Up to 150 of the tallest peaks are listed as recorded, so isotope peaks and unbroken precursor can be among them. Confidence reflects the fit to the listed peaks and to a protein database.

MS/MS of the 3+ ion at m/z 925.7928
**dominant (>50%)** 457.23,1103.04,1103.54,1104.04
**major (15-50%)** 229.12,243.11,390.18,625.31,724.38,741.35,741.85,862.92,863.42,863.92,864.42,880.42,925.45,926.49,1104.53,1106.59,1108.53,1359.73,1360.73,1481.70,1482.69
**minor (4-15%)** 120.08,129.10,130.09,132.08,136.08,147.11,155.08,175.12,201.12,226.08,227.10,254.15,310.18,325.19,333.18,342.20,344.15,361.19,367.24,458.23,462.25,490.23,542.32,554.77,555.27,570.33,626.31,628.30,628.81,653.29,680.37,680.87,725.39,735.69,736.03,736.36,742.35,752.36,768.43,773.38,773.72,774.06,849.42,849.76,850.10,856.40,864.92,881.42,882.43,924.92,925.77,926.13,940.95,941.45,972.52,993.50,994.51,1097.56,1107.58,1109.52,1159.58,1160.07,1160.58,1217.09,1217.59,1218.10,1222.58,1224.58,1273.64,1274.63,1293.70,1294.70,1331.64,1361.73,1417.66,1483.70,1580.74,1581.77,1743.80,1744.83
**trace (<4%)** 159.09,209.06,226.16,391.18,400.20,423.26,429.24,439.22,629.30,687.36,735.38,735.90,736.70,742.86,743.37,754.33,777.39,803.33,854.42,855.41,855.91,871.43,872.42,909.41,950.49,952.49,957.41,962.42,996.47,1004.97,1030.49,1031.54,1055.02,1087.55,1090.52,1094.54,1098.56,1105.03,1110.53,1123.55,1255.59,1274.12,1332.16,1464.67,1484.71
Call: LDLDIPVQHYVPEFPEKEYEGEK with an M+1 precursor
Confidence: probable, 90%
Modified residues: none
Monoisotopic mass: 2773.3487 Da
Bonds covered: 13 of 22
Taxon: Homo sapiens
Order not shown by the fragments: L1-D2, P6-V7, H9-Y10, P12-E13, P15-K17, E18-E20, G21-E22
Labelled peaks:
120.08	Imm-F
129.10	y1-H2O
130.09	y1-NH3
136.08	Imm-Y
147.11	y1
201.12	a2
227.10	internal PE
229.12	b2
325.19	internal PVQ
333.18	y3
342.20	b3
344.15	internal DLD
400.20	internal HYV
429.24	a4
439.22	b4-H2O
457.23	b4
458.23	b4 13C
462.25	internal PVQH
554.77	y9++
555.27	y9++ 13C
625.31	internal PVQHY
626.31	internal PVQHY 13C
628.30	y10++
628.81	y10++ 13C
687.36	b12-NH3++
724.38	internal PVQHYV
725.39	internal PVQHYV 13C
741.35	y12++
741.85	y12++ 13C
742.35	y12++ 13C2
754.33	y6
940.95	y15++
941.45	y15++ 13C
996.47	y16-NH3++
1004.97	y16++
1090.52	y9-H2O
1103.04	y18++
1103.54	y18++ 13C
1104.04	y18++ 13C2
1104.53	y18++ 13C3
1108.53	y9
1109.52	y9 13C
1110.53	y9 13C2
1159.58	y19++
1160.07	y19++ 13C
1217.09	y20++
1217.59	y20++ 13C
1218.10	y20++ 13C2
1255.59	y10
1273.64	y21++
1293.70	b11
1294.70	b11 13C
1464.67	y12-NH3
1481.70	y12
1482.69	y12 13C
1483.70	y12 13C2
1484.71	y12 13C3
1580.74	y13

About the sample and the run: Sample from Homo sapiens. The peptides come from proteins digested with trypsin. Fragmentation used: HCD.